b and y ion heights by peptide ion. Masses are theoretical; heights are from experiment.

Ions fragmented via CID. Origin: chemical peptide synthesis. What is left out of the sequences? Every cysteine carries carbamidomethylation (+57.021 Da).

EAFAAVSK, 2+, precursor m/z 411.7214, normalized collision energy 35
147.113 5 [y1]
201.087 3 [b2]
234.145 93 [y2]
311.682 28 [y6^2]
333.213 100 [y3]
404.250 92 [y4]
475.287 29 [y5]
622.356 16 [y6]

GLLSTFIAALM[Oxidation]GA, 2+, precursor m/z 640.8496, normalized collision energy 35
284.197 9 [b3]
294.112 37 [y3]
371.229 8 [b4]
407.196 34 [y4]
472.277 8 [b5]
478.233 48 [y5]
549.270 100 [y6]
619.345 51 [b6]
662.354 29 [y7]
732.429 75 [b7]
803.466 51 [b8]
809.423 23 [y8]
874.503 58 [b9]
910.470 17 [y9]
987.587 63 [b10]
997.502 16 [y10]
1134.623 26 [b11]
1191.644 1 [b12]

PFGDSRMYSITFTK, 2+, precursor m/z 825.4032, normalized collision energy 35
248.160 21 [y2]
302.150 4 [b3]
395.229 33 [y3]
396.179 4 [b7^2]
417.177 46 [b4]
495.752 8 [y8^2]
496.277 50 [y4]
504.209 4 [b5]
521.227 8 [b9^2]
577.769 12 [b10^2]
609.361 17 [y5]
617.318 100 [y10^2]
628.292 21 [b11^2]
660.310 21 [b6]
674.832 12 [y11^2]
696.393 38 [y6]
701.827 12 [b12^2]
703.343 46 [y12^2]
752.350 54 [b13^2]
776.877 33 [y13^2]
791.350 21 [b7]
859.456 17 [y7]
954.414 38 [b8]
990.496 12 [y8]
1041.446 17 [b9]
1154.530 71 [b10]
1233.630 67 [y10]
1255.578 42 [b11]
1348.657 4 [y11]
1402.646 50 [b12]
1405.678 12 [y12]
1503.694 25 [b13]

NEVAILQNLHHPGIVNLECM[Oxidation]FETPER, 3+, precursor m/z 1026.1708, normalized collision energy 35
343.161 22 [b3]
401.214 26 [y3]
414.198 22 [b4]
502.262 35 [y4]
527.282 15 [b5]
543.223 2 [y8^2]
631.305 9 [y5]
635.339 4 [b11^2]
640.366 11 [b6]
683.865 4 [b12^2]
712.376 6 [b13^2]
721.308 4 [y11^2]
768.918 44 [b14^2]
770.842 2 [y12^2]
778.373 15 [y6]
818.452 52 [b15^2]
875.473 20 [b16^2]
882.468 9 [b8]
904.421 81 [y15^2]
925.408 9 [y7]
932.015 48 [b17^2]
972.951 28 [y16^2]
995.552 17 [b9]
996.537 52 [b18^2]
1041.480 17 [y17^2]
1076.552 9 [b19^2]
1085.439 33 [y8]
1098.022 20 [y18^2]
1132.611 24 [b10]
1150.070 26 [b20^2]
1155.044 44 [y19^2]
1214.482 39 [y9]
1219.073 33 [y20^2]
1223.604 15 [b21^2]
1269.670 65 [b11]
1275.615 100 [y21^2]
1288.125 39 [b22^2]
1327.566 22 [y10]
1332.157 56 [y22^2]
1338.649 30 [b23^2]
1367.676 72 [y23^2]
1387.175 4 [b24^2]
1417.210 30 [y24^2]
1423.744 2 [b13]
1441.609 35 [y11]
1451.697 7 [b25^2]
1536.828 4 [b14]
1540.677 19 [y12]
1635.897 4 [b15]
1710.783 2 [y14]
1807.835 20 [y15]
1944.894 2 [y16]

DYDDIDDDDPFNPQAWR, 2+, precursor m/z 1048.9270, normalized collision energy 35
361.198 7 [y2]
394.124 1 [b3]
432.235 7 [y3]
509.151 5 [b4]
560.294 2 [y4]
622.235 13 [b5]
623.286 5 [y10^2]
657.347 100 [y5]
737.262 4 [b6]
738.313 2 [y12^2]
771.390 25 [y6]
852.289 6 [b7]
909.882 2 [y15^2]
918.458 4 [y7]
967.316 11 [b8]
991.414 3 [y16^2]
1015.511 43 [y8]
1082.343 19 [b9]
1130.538 10 [y9]
1179.396 1 [b10]
1245.565 5 [y10]
1326.464 12 [b11]
1360.592 8 [y11]
1440.507 45 [b12]
1475.619 14 [y12]
1537.560 1 [b13]
1588.703 2 [y13]
1665.619 6 [b14]
1736.656 6 [b15]
1922.735 7 [b16]

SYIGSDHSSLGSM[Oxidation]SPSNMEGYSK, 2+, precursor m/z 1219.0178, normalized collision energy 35
454.230 31 [y4]
583.272 19 [y5]
714.313 38 [y6]
760.326 25 [b7]
761.828 12 [b15^2]
828.356 19 [y7]
847.358 25 [b8]
907.888 31 [y17^2]
915.388 12 [y8]
934.390 19 [b9]
965.401 12 [y18^2]
1012.440 88 [y9]
1020.917 12 [b20^2]
1037.428 69 [y20^2]
1047.474 50 [b10]
1093.970 44 [y21^2]
1099.472 62 [y10]
1102.449 12 [b21^2]
1104.496 31 [b11]
1145.965 19 [b22^2]
1175.502 12 [y22^2]
1191.528 25 [b12]
1246.508 19 [y11]
1333.540 31 [y12]
1338.563 19 [b13]
1390.561 100 [y13]
1425.595 38 [b14]
1503.645 31 [y14]
1590.677 31 [y15]
1677.709 44 [y16]
1723.723 31 [b17]
1814.768 19 [y17]
1854.763 19 [b18]
1983.806 50 [b19]

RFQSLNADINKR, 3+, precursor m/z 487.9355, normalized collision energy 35
175.119 30 [y1]
209.132 6 [y3^2]
216.621 6 [b3^2]
260.137 9 [b4^2]
265.674 30 [y4^2]
303.214 26 [y2]
304.177 15 [b2]
316.679 6 [b5^2]
323.188 26 [y5^2]
358.706 49 [y6^2]
373.701 25 [b6^2]
409.219 32 [b7^2]
415.728 53 [y7^2]
417.257 58 [y3]
432.235 40 [b3]
466.733 49 [b8^2]
472.270 40 [y8^2]
515.786 15 [y9^2]
519.267 74 [b4]
523.275 6 [b9^2]
530.341 47 [y4]
579.815 2 [y10^2]
580.296 13 [b10^2]
632.352 57 [b5]
644.344 77 [b11^2]
645.368 100 [y5]
653.349 17 [y11^2]
716.405 40 [y6]
746.394 32 [b6]
817.432 13 [b7]
830.448 34 [y7]
932.458 25 [b8]

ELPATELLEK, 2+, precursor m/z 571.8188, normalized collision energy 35
243.134 5 [b2]
276.155 3 [y2]
389.239 3 [y3]
450.755 100 [y8^2]
502.324 4 [y4]
507.298 1 [y9^2]
512.271 1 [b5]
631.366 6 [y5]
732.414 4 [y6]
803.451 2 [y7]
900.504 23 [y8]
996.525 2 [b9]

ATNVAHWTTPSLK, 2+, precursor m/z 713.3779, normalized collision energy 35
260.197 4 [y2]
287.135 9 [b3]
297.653 1 [b6^2]
323.692 1 [y6^2]
347.229 4 [y3]
386.203 15 [b4]
441.217 1 [b8^2]
444.282 50 [y4]
457.241 10 [b5]
485.261 13 [y8^2]
520.780 8 [y9^2]
545.329 18 [y5]
570.314 12 [y10^2]
583.783 1 [b11^2]
594.299 34 [b6]
627.336 37 [y11^2]
640.325 2 [b12^2]
646.377 40 [y6]
677.859 16 [y12^2]
780.379 32 [b7]
832.456 76 [y7]
881.426 19 [b8]
969.515 100 [y8]
982.474 36 [b9]
1040.552 84 [y9]
1139.621 8 [y10]
1166.559 9 [b11]
1253.664 4 [y11]
1279.643 16 [b12]

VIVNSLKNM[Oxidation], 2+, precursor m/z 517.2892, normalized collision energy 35
166.053 3 [y1]
213.160 45 [b2]
261.141 2 [y4^2]
280.096 15 [y2]
312.228 15 [b3]
377.745 5 [b7^2]
408.191 29 [y3]
411.213 29 [y7^2]
426.271 17 [b4]
434.766 6 [b8^2]
467.755 11 [y8^2]
521.275 3 [y4]
608.307 33 [y5]
626.387 15 [b6]
722.350 52 [y6]
754.482 9 [b7]
821.419 100 [y7]
868.525 9 [b8]
934.503 3 [y8]